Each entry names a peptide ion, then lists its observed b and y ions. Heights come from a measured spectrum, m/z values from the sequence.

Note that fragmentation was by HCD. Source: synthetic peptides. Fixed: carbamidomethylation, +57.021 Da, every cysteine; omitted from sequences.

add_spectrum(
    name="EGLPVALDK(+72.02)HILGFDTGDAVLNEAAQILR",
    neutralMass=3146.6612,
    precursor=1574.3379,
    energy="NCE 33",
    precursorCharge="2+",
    mz_values=[175.119, 914.505, 1132.600, 1197.695, 1245.684, 1470.791, 1585.818, 1789.908],
    intensity_values=[722, 453, 965, 999, 340, 640, 389, 422],
    assignment=["y1", "y8", "b10", "y11", "b11", "y14", "y15", "y17"]
)

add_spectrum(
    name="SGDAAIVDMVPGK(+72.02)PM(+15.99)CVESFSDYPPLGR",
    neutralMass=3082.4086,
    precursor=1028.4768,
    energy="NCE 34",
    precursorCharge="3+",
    mz_values=[145.061, 175.119, 232.140, 260.088, 270.169, 331.125, 345.224, 402.162, 442.277, 515.246, 539.330, 614.314, 702.393, 729.341, 817.420, 860.382, 904.452, 959.450, 1014.464, 1016.955, 1051.521, 1113.525, 1138.553, 1235.558, 1267.595, 1366.664],
    intensity_values=[9, 134, 183, 125, 28, 114, 22, 445, 211, 285, 999, 115, 741, 157, 107, 179, 268, 79, 24, 29, 170, 25, 444, 13, 470, 139],
    assignment=["b2", "y1", "y2", "b3", "y5^2", "b4", "y3", "b5", "y4", "b6", "y5", "b7", "y6", "b8", "y7", "b9", "y8", "b10", "y17^2", "b19^2", "y9", "b12", "y10", "y21^2", "y11", "y12"]
)

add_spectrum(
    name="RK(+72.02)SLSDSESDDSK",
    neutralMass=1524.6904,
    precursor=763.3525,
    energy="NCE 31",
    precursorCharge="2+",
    mz_values=[147.113, 234.145, 349.172, 357.224, 380.203, 551.231, 557.341, 644.373, 646.784, 759.400, 767.305, 846.432, 882.332, 975.474, 1062.506, 1169.480, 1177.533, 1292.560, 1379.592],
    intensity_values=[999, 715, 223, 146, 40, 204, 50, 72, 32, 127, 99, 82, 32, 198, 145, 150, 118, 434, 82],
    assignment=["y1", "y2", "y3", "b2", "b6^2", "y5", "b4", "b5", "b11^2", "b6", "y7", "b7", "y8", "b8", "b9", "y11", "b10", "b11", "b12"]
)

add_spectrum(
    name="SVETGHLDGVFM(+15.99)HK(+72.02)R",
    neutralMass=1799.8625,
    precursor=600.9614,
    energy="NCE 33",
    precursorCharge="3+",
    mz_values=[175.119, 187.108, 256.651, 316.150, 330.168, 375.235, 403.703, 481.747, 512.294, 539.261, 595.803, 611.278, 659.329, 664.332, 692.843, 743.367, 806.398, 807.888, 839.389, 857.422, 896.411, 962.488, 995.479, 1077.515, 1142.548, 1190.599],
    intensity_values=[905, 999, 179, 161, 91, 325, 231, 111, 680, 215, 127, 69, 330, 231, 327, 323, 431, 739, 62, 58, 184, 307, 257, 478, 66, 418],
    assignment=["y1", "b2", "y3^2", "b3", "y4^2", "y2", "y5^2", "y7^2", "y3", "y8^2", "y9^2", "b6", "y4", "y10^2", "y11^2", "y12^2", "y5", "y13^2", "b8", "y14^2", "b9", "y7", "b10", "y8", "b11", "y9"]
)

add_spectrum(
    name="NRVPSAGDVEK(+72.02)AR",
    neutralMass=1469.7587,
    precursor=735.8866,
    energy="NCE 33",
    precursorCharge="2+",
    mz_values=[175.119, 246.156, 271.151, 370.220, 446.272, 551.280, 554.305, 575.315, 613.312, 625.342, 674.383, 678.865, 682.363, 789.410, 797.390, 846.432, 896.458, 917.469, 1004.501, 1025.501, 1101.553, 1200.622, 1225.617, 1296.654],
    intensity_values=[824, 42, 309, 176, 182, 169, 27, 34, 26, 37, 541, 34, 28, 20, 548, 101, 83, 59, 84, 303, 999, 305, 93, 152],
    assignment=["y1", "y2", "b2", "b3", "y3", "y10^2", "b5", "y4", "b11^2", "b6", "y5", "y12^2", "b7", "y6", "b8", "y7", "b9", "y8", "y9", "b10", "y10", "y11", "b11", "b12"]
)

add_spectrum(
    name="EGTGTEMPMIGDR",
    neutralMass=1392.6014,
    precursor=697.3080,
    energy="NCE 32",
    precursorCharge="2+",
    mz_values=[175.119, 187.071, 288.119, 290.146, 344.676, 347.167, 460.251, 575.231, 591.292, 688.345, 706.271, 819.385, 948.428, 1049.475, 1106.497, 1207.545, 1264.566],
    intensity_values=[527, 120, 80, 18, 18, 337, 108, 14, 30, 999, 3, 226, 168, 74, 55, 4, 4],
    assignment=["y1", "b2", "b3", "y2", "y6^2", "y3", "y4", "b6", "y5", "y6", "b7", "y7", "y8", "y9", "y10", "y11", "y12"]
)

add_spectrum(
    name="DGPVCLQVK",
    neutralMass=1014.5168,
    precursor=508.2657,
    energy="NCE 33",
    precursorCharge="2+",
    mz_values=[147.113, 173.056, 244.166, 246.181, 270.108, 369.177, 373.715, 374.240, 422.241, 450.752, 487.324, 529.208, 647.354, 746.423, 843.476],
    intensity_values=[343, 59, 42, 152, 152, 27, 13, 84, 479, 27, 205, 15, 999, 445, 105],
    assignment=["y1", "b2", "y4^2", "y2", "b3", "b4", "y6^2", "y3", "y7^2", "y8^2", "y4", "b5", "y5", "y6", "y7"]
)

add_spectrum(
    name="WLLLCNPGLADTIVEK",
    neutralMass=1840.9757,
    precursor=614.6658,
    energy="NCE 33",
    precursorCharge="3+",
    mz_values=[147.113, 276.155, 300.171, 375.224, 413.255, 521.793, 686.369, 704.383, 771.913, 775.420, 800.412, 888.504, 945.525, 954.487, 1042.578],
    intensity_values=[607, 237, 724, 390, 259, 380, 231, 566, 176, 999, 204, 419, 327, 214, 499],
    assignment=["y1", "y2", "b2", "y3", "b3", "y10^2", "b5", "y6", "y14^2", "y7", "b6", "y8", "y9", "b8", "y10"]
)

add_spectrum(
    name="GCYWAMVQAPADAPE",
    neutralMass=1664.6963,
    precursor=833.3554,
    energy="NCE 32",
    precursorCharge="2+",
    mz_values=[148.060, 218.059, 245.113, 316.150, 381.123, 431.177, 502.214, 567.202, 599.267, 638.239, 670.304, 769.280, 798.363, 868.348, 897.431, 996.407, 1067.444, 1350.561, 1421.598],
    intensity_values=[22, 89, 999, 109, 61, 22, 8, 47, 235, 87, 91, 66, 10, 45, 23, 14, 33, 1, 5],
    assignment=["y1", "b2", "y2", "y3", "b3", "y4", "y5", "b4", "y6", "b5", "y7", "b6", "y8", "b7", "y9", "b8", "b9", "b12", "b13"]
)

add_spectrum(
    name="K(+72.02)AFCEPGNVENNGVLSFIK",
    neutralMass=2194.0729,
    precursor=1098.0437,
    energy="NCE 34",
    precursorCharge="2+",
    mz_values=[147.113, 260.197, 272.160, 407.265, 419.229, 494.297, 607.381, 706.450, 763.471, 877.514, 991.557, 1120.600, 1219.668, 1390.733, 1487.785],
    intensity_values=[293, 197, 863, 155, 999, 329, 317, 47, 184, 101, 208, 166, 121, 57, 636],
    assignment=["y1", "y2", "b2", "y3", "b3", "y4", "y5", "y6", "y7", "y8", "y9", "y10", "y11", "y13", "y14"]
)

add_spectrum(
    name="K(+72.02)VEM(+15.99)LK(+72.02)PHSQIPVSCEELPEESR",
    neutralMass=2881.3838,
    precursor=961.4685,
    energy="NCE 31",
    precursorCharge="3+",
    mz_values=[175.119, 262.151, 300.192, 309.148, 391.194, 429.234, 576.270, 617.289, 669.840, 689.354, 774.908, 824.442, 836.896, 859.416, 867.958, 889.470, 947.974, 988.458, 1077.016, 1148.489, 1182.085, 1338.672, 1451.756],
    intensity_values=[747, 230, 517, 146, 229, 538, 117, 999, 369, 174, 59, 95, 14, 320, 38, 398, 199, 576, 44, 78, 86, 15, 134],
    assignment=["y1", "y2", "b2", "y5^2", "y3", "b3", "b4", "y5", "b10^2", "b5", "b12^2", "b13^2", "y14^2", "y7", "b14^2", "b6", "b15^2", "y8", "b17^2", "y9", "b19^2", "b10", "b11"]
)

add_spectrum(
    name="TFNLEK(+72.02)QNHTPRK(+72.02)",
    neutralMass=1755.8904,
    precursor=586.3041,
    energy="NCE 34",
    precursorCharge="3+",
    mz_values=[110.071, 249.123, 363.166, 476.250, 476.752, 524.259, 605.293, 769.889, 805.409, 952.496, 1047.510, 1184.569, 1285.617],
    intensity_values=[282, 180, 246, 90, 419, 42, 55, 224, 61, 999, 53, 174, 79],
    assignment=["y1^2", "b2", "b3", "b4", "y7^2", "b8^2", "b5", "b12^2", "b6", "y7", "b8", "b9", "b10"]
)

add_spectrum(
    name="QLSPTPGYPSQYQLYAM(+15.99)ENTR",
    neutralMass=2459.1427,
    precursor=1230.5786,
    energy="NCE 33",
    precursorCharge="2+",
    mz_values=[175.119, 242.150, 329.182, 390.210, 426.235, 519.252, 737.325, 808.872, 844.420, 900.388, 1013.472, 1141.531, 1304.594, 1616.737],
    intensity_values=[568, 967, 999, 631, 187, 415, 734, 480, 288, 617, 250, 219, 457, 815],
    assignment=["y1", "b2", "b3", "y3", "b4", "y4", "y6", "y13^2", "b8", "y7", "y8", "y9", "y10", "y13"]
)